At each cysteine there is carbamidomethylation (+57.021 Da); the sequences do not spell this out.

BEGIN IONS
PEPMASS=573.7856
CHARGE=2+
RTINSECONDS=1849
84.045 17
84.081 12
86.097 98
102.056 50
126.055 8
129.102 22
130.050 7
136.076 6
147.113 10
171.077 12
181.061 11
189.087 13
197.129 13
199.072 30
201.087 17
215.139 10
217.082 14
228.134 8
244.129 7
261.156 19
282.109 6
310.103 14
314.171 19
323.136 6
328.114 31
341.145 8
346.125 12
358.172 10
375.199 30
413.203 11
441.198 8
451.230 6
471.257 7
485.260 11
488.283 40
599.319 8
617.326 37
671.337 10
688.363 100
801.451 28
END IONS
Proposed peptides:
* ESEIAELNNK (near certain, 99%)
Theoretical neutral mass: 1145.5564 Da
Error: +0.2 ppm
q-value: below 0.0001
Observed mass: 1145.557 Da
Identified fragments: 84.045 (imm E-H2O), 84.081 (imm K-NH3), 86.097 (imm L/I), 102.056 (a1), 129.102 (y1-H2O), 147.113 (y1), 189.087 (a2), 199.072 (b2-H2O), 201.087 (internal AE), 217.082 (b2), 228.134 (internal LN), 244.129 (y2-NH3), 261.156 (y2), 314.171 (internal EIA), 328.114 (b3-H2O), 346.125 (b3), 358.172 (y3-NH3), 375.199 (y3), 441.198 (b4-H2O), 471.257 (y4-NH3), 488.283 (y4), 599.319 (y5-H2O), 617.326 (y5), 671.337 (y6-NH3), 688.363 (y6), 801.451 (y7)

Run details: The sample was prepared from Schistosoma mansoni. Conditions of this sample: material: esophageal fragment; time: adult, 45 days after mouse infection. Protein cleavage by trypsin.